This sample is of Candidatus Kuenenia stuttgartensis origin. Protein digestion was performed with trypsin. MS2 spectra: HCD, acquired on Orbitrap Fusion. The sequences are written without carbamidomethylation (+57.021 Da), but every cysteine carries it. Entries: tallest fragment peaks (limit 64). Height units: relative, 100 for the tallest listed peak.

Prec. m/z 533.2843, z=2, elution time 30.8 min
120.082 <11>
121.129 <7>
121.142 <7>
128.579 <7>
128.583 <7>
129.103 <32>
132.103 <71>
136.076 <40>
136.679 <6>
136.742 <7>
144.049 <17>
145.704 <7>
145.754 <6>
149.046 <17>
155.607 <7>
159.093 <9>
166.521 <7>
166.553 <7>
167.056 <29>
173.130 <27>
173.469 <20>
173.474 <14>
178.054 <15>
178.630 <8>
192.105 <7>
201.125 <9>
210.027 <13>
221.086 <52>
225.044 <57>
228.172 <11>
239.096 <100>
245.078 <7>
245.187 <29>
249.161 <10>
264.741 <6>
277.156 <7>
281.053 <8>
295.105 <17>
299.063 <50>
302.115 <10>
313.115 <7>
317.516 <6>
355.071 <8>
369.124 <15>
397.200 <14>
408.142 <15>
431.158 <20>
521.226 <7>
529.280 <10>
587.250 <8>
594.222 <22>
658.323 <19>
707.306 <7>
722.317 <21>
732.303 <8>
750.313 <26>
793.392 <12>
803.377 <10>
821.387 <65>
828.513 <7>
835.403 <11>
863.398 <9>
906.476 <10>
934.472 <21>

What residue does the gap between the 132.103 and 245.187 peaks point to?
The gap comes to 113.084. The residue that fits is leucine or isoleucine (L/I), residue mass 113.084.

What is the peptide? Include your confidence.
VKWDEYLL
Probability correct: 0.98

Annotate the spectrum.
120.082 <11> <none>
121.129 <7> <none>
121.142 <7> <none>
128.579 <7> <none>
128.583 <7> <none>
129.103 <32> <none>
132.103 <71> <y1>
136.076 <40> <Y immonium>
136.679 <6> <none>
136.742 <7> <none>
144.049 <17> <none>
145.704 <7> <none>
145.754 <6> <none>
149.046 <17> <none>
155.607 <7> <none>
159.093 <9> <W immonium>
166.521 <7> <none>
166.553 <7> <none>
167.056 <29> <none>
173.130 <27> <none>
173.469 <20> <none>
173.474 <14> <none>
178.054 <15> <none>
178.630 <8> <none>
192.105 <7> <none>
201.125 <9> <none>
210.027 <13> <none>
221.086 <52> <none>
225.044 <57> <none>
228.172 <11> <b2>
239.096 <100> <none>
245.078 <7> <none>
245.187 <29> <y2>
249.161 <10> <none>
264.741 <6> <none>
277.156 <7> <none>
281.053 <8> <none>
295.105 <17> <none>
299.063 <50> <none>
302.115 <10> <none>
313.115 <7> <none>
317.516 <6> <none>
355.071 <8> <none>
369.124 <15> <none>
397.200 <14> <none>
408.142 <15> <internal DEY>
431.158 <20> <internal WDE>
521.226 <7> <internal DEYL>
529.280 <10> <b4>
587.250 <8> <none>
594.222 <22> <internal WDEY>
658.323 <19> <b5>
707.306 <7> <none>
722.317 <21> <none>
732.303 <8> <none>
750.313 <26> <none>
793.392 <12> <a6>
803.377 <10> <b6-H2O>
821.387 <65> <b6>
828.513 <7> <none>
835.403 <11> <none>
863.398 <9> <none>
906.476 <10> <a7>
934.472 <21> <b7>